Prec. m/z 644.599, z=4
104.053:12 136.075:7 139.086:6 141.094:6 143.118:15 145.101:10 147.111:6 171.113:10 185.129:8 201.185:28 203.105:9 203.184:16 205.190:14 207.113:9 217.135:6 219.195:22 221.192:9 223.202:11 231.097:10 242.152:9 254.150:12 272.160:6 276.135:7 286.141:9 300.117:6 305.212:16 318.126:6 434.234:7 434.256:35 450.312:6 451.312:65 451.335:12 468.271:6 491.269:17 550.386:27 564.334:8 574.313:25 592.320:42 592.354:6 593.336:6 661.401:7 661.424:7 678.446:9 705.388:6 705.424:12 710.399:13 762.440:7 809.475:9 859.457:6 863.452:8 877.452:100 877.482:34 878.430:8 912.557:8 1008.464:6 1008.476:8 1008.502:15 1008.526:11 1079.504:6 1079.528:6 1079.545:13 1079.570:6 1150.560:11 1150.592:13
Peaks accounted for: y1 at 451.31 | y2 at 550.39 | y3 at 678.45 | y5 at 912.56 | b1 at 434.26 | b2 at 491.27 | b3 at 592.32 | b5 at 762.44 | b6 at 877.45 | b7 at 1008.50 | b8 at 1079.53 | b9 at 1150.56 | y3-NH3 at 661.42 | b3-H2O at 574.31 | b6-H2O at 859.46 | a3 at 564.33 | int(IG-CO) at 143.12 | int(IG) at 171.11 | int(AL) at 185.13 | int(TE) at 231.10 | int(GTI-H2O) at 254.15 | int(GTI) at 272.16 | int(FQ) at 276.14 | int(IGD) at 286.14 | int(TES-H2O) at 300.12 | int(TES) at 318.13 | imm(M) at 104.05 | whole tag at 305.21
Best hit: [iTRAQ8plex]-EGTIGDMAALGITESFQVK[iTRAQ8plex] 99%
Molecular formula: C99[13C]14H187N27[15N]2O36S
Monoisotopic mass: 2574.3825 Da
Bonds covered: 12 of 18
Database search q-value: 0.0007
From protein: T-complex protein 1 subunit beta (CCT2, A0ABI7WXP9)
Order not fixed by the main ion series: I4-G5, L10-E14, S15-F16

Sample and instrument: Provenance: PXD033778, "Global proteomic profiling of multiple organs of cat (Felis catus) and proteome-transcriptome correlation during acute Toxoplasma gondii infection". The material is from Felis catus. Sample conditions: time: 7 days post-infection. The peptides come from proteins digested with trypsin. Instrument | TripleTOF 5600.